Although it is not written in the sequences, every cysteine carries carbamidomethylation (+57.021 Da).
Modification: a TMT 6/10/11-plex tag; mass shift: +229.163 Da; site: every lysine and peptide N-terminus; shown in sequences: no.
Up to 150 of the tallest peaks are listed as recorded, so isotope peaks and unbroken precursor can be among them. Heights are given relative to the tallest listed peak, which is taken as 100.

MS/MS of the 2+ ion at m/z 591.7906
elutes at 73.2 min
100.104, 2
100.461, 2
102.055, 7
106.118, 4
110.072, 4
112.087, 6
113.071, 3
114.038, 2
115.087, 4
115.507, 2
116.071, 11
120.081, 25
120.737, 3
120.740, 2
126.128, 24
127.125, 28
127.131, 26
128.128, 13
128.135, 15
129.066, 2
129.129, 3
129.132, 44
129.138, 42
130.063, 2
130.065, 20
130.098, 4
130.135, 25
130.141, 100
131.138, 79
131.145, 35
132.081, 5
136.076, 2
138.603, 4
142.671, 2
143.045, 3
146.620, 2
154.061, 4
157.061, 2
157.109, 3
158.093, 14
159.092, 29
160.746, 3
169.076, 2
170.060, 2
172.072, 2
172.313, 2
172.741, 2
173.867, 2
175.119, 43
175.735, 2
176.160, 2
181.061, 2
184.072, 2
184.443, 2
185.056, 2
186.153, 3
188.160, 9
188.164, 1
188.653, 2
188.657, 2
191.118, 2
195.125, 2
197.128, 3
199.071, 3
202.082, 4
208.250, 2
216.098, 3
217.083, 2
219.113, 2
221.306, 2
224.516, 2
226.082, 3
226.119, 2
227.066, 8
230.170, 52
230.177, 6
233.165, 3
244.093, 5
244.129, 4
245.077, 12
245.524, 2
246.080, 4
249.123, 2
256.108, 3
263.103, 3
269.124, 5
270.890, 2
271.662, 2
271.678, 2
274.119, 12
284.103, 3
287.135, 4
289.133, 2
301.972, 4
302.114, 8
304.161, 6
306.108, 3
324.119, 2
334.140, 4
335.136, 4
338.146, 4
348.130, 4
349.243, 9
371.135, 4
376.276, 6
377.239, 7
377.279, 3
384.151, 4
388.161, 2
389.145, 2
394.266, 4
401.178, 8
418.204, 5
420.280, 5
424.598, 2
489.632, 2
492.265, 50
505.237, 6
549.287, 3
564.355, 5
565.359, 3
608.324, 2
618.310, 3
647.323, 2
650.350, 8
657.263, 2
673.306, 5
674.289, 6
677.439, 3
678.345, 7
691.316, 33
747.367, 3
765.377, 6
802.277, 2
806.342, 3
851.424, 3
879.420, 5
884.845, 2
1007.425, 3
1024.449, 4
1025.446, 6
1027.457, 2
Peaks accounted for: 175.119 is y_1; 304.161 is y_2; 418.204 is y_3; 505.237 is y_4; 691.316 is y_5; 806.342 is y_6; 377.239 is b_1; 492.265 is b_2; 678.345 is b_3; 765.377 is b_4; 879.420 is b_5; 157.109 is y_1-H2O; 158.093 is y_1-NH3; 287.135 is y_2-NH3; 401.178 is y_3-NH3; 673.306 is y_5-H2O; 674.289 is y_5-NH3; 747.367 is b_4-H2O; 349.243 is a_1; 650.350 is a_3; 851.424 is a_5; 184.072 is int SN-H2O; 202.082 is int SN; 216.098 is int NE-CO; 226.082 is int NE-H2O; 244.093 is int NE; 256.108 is int WS-H2O; 274.119 is int WS; 302.114 is int DW; 371.135 is int DWS-H2O; 388.161 is int WSN; 389.145 is int DWS; 102.055 is immonium E; 112.087 is immonium R-NH3; 120.081 is immonium F; 159.092 is immonium W; 230.170 is intact tag; 126.128 is reporter ion; 127.125 is reporter ion; 127.131 is reporter ion; 128.128 is reporter ion; 128.135 is reporter ion; 129.129 is reporter ion; 129.132 is reporter ion; 129.138 is reporter ion; 130.135 is reporter ion; 130.141 is reporter ion; 131.138 is reporter ion; 131.145 is reporter ion
Candidates, best first:
1. FDWSNER (prob. 99%)
Theoretical neutral mass: 1181.5668 Da | Share of listed intensity explained: 73% | Bond coverage: 6 of 6 | Observed mass: 1181.567 Da

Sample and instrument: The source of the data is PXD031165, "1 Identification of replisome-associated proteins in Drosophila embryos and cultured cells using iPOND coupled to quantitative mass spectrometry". Taxon: Drosophila melanogaster. The sample: material: whole embryos; time: 3-5 h after egg laying (post-MZT); extract: iPOND streptavidin pull-down of EdU-labelled nascent chromatin; multiplexed conditions: EdU pulse and thymidine chase replicates. Digested with trypsin. Dissociation method: HCD.